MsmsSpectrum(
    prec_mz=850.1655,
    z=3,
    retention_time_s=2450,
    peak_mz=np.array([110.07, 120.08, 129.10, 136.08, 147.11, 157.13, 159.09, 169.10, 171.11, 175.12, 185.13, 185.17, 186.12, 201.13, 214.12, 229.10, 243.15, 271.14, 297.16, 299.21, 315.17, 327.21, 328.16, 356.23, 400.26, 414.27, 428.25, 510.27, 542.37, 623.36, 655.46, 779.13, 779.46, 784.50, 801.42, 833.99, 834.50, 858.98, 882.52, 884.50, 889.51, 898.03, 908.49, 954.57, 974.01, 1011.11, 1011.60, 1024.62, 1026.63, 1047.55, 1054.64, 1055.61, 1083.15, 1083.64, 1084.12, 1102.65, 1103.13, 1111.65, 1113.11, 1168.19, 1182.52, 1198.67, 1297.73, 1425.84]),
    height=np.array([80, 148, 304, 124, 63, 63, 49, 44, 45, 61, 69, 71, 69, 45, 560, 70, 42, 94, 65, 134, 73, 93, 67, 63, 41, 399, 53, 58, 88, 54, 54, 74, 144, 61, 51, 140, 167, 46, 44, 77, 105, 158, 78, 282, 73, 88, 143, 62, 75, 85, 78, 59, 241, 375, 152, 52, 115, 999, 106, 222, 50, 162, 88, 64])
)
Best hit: GGVIGGSIIQGALKVGDELEIKPGIK, probability 0.99
Modified residues: none | Elemental formula: C114H198N30O35 | Theoretical neutral mass: 2547.4636 Da | Share of listed intensity explained: 69% | Cleavages seen: 17 of 25 | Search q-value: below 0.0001 | Observed mass: 2547.475 Da | Order not fixed by the main ion series: G1-V3, G11-L13, G16-D17, E18-L19, P23-I25
Ions assigned:
129.10,y1-18
147.11,y1
157.13,internal AL-28
171.11,internal IG
185.13,internal AL
186.12,a3
201.13,internal SI
214.12,b3
299.21,y3-18
315.17,internal IGGS
327.21,b4
414.27,y4
510.27,b7-18
542.37,y5
623.36,b8-18
655.46,y6
779.13,y23(3+)
779.46,y23(3+) iso1
784.50,y7
833.99,y16(2+)
834.50,y16(2+) iso1
882.52,b10
889.51,y17-17(2+)
898.03,y17(2+)
954.57,y18(2+)
1011.11,y19(2+)
1026.63,y9
1054.64,y20(2+)
1083.15,y21(2+)
1102.65,y22-18(2+)
1103.13,y22-17(2+)
1111.65,y22(2+)
1168.19,y23(2+)
1198.67,y11
1297.73,y12
1425.84,y13

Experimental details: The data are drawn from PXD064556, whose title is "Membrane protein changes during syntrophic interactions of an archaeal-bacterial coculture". The study's record names Nitratidesulfovibrio vulgaris str. Hildenborough and Methanococcus maripaludis S2. The protease here was trypsin. Measured on Orbitrap Exploris 480 (HCD).